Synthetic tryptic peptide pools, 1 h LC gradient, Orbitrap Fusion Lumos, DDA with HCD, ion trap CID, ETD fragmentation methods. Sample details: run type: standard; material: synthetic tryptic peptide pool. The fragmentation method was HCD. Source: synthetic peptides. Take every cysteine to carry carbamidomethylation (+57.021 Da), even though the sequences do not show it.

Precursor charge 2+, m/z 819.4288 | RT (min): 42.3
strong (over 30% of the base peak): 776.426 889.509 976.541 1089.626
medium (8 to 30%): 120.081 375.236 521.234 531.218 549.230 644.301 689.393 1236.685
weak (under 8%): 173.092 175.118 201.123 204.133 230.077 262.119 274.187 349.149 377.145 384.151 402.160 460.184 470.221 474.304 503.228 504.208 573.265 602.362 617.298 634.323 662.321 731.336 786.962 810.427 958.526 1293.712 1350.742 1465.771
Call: ATDGGFLSLSSQVTVR (99%)
Calculated mass: 1636.8420 Da
Share of listed intensity explained: 92%
Cleavages seen: 14 of 15
Neutral mass: 1636.843 Da
Fragment annotation: 175.118 y1, 274.187 y2, 375.236 y3, 474.304 y4, 602.362 y5, 689.393 y6, 776.426 y7, 889.509 y8, 976.541 y9, 1089.626 y10, 1236.685 y11, 1293.712 y12, 1350.742 y13, 1465.771 y14, 173.092 b2, 402.160 b5, 549.230 b6, 662.321 b7, 958.526 y9-H2O, 384.151 b5-H2O, 531.218 b6-H2O, 644.301 b7-H2O, 731.336 b8-H2O, 521.234 a6, 634.323 a7, 810.427 precursor-H2O^2, 201.123 LS internal, 230.077 DGG internal, 262.119 GGF internal, 377.145 DGGF internal, 120.081 F immonium